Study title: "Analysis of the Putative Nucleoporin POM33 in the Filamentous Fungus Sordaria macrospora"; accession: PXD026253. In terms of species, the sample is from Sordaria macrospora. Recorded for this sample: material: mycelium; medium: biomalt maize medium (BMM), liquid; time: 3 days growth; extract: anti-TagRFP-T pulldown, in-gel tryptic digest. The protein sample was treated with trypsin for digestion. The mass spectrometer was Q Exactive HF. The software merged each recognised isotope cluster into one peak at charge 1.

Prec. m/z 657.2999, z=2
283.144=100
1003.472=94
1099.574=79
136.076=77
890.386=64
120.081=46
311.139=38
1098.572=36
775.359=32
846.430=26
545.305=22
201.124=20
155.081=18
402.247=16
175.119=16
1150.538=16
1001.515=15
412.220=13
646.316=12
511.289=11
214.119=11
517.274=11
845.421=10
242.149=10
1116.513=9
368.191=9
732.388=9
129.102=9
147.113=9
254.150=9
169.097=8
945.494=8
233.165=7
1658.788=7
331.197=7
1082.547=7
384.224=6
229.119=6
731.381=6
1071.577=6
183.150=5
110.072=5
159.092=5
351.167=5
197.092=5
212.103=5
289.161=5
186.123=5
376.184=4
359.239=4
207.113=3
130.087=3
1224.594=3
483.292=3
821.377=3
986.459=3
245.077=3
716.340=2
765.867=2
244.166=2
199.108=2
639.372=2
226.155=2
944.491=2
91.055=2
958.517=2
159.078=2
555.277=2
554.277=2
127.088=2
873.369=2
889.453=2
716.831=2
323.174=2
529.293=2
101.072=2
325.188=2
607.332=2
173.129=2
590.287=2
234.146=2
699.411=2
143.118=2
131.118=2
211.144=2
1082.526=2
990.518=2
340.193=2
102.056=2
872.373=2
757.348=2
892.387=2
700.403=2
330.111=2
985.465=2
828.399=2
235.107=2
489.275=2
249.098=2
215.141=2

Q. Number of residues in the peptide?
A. 10 residues long.

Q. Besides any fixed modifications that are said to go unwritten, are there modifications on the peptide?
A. Modifications to report: none.

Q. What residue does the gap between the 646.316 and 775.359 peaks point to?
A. The distance between the peaks is 129.043, which fits the residue mass of glutamate (E), 129.043.

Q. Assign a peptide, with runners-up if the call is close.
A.
1. YFLDEEDLNR (90%)

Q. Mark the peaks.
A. 175.12 [y1]; 289.16 [y2]; 402.25 [y3]; 517.27 [y4]; 646.32 [y5]; 775.36 [y6]; 890.39 [y7]; 1003.47 [y8]; 1150.54 [y9]; 311.14 [b2]; 757.35 [y6-H2O]; 872.37 [y7-H2O]; 985.47 [y8-H2O]; 283.14 [a2]; 201.12 [int. LD-CO]; 229.12 [int. LD]; 245.08 [int. DE]; 102.06 [Imm-E]; 120.08 [Imm-F]; 136.08 [Imm-Y]